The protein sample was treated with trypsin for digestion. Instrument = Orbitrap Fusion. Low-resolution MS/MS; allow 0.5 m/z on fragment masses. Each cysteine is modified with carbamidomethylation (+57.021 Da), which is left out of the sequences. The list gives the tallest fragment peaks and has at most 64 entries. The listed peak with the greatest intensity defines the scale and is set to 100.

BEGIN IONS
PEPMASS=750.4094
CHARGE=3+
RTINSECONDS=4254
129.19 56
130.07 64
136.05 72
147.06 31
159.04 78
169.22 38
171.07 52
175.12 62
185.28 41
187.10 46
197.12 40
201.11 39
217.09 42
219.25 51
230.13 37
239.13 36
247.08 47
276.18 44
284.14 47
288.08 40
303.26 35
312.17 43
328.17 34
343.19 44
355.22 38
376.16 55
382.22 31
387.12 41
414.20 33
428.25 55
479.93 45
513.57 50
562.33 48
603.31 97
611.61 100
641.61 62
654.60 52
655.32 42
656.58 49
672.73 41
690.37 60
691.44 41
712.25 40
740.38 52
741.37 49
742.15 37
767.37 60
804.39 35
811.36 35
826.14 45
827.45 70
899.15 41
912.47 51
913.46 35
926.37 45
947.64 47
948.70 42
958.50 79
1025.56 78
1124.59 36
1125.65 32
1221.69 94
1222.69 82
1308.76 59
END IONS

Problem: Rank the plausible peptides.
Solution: VADTLTGALVSPVITAHPTETR
Conf.: 99%

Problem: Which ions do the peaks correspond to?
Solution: y1 (175.12), y2 (276.18), y5 (603.31), y6 (740.38), y7 (811.36), y8 (912.47), y9 (1025.56), y10 (1124.59), y11 (1221.69), y11++ (611.61), y12 (1308.76), b2 (171.07), b4 (387.12), y8 iso1 (913.46), y11 iso1 (1222.69)

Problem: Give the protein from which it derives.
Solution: Phosphoenolpyruvate carboxylase (ppc, A0QWX4), residues 145 to 166.